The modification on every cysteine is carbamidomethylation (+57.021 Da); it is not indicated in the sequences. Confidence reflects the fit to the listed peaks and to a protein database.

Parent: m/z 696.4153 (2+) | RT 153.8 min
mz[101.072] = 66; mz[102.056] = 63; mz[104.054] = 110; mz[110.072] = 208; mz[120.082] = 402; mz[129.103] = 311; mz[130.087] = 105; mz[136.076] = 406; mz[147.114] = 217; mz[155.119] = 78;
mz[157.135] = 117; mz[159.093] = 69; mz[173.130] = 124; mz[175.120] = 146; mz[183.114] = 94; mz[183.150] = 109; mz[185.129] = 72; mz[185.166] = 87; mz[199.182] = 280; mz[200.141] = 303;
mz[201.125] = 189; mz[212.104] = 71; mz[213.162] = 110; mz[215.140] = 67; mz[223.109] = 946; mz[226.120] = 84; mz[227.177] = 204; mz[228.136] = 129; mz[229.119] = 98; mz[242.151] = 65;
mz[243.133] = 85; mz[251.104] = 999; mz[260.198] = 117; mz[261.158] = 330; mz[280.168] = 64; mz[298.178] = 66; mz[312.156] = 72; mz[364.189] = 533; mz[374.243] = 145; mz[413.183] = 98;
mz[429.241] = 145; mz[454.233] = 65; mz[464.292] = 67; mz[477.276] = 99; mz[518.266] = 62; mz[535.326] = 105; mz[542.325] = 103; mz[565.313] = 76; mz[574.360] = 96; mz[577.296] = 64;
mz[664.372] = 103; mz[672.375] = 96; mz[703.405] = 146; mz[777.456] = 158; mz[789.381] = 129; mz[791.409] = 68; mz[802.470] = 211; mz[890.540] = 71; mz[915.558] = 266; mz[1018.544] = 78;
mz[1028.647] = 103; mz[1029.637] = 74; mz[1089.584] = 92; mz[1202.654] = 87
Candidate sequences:
1. SYLILVESLINK (0.99)
PTMs: none
Formula: C65H110N14O19
Precursor mass error: +6.4 ppm
Explained intensity: 65%
Cleavages seen: 9 of 11
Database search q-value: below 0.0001
Protein match: Protein phosphatase 2A structural subunit (TPD3, Q5ADN1)
Species: Candida albicans
Peak identities: y1 at 147.114 | y2 at 261.158 | y3 at 374.243 | y5 at 574.360 | y6 at 703.405 | y7 at 802.470 | y8 at 915.558 | y9 at 1028.647 | b2 at 251.104 | b3 at 364.189 | b4 at 477.276 | y1-18 at 129.103 | y1-17 at 130.087 | a2 at 223.109 | internal-SL-28 at 173.130 | internal-SL-18 at 183.114 | internal-LV-28 at 185.166 | internal-LI-28 at 199.182 | internal-IN-28 at 200.141 | internal-SL at 201.125 | internal-LV at 213.162 | internal-LI at 227.177 | internal-IN at 228.136 | internal-VE at 229.119 | internal-LVES at 429.241 | imm(E) at 102.056 | imm(Y) at 136.076

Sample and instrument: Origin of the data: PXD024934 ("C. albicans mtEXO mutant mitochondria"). The analysed material came from Candida albicans. Digestion enzyme: trypsin. Instrument and fragmentation method: LTQ Orbitrap Elite, HCD.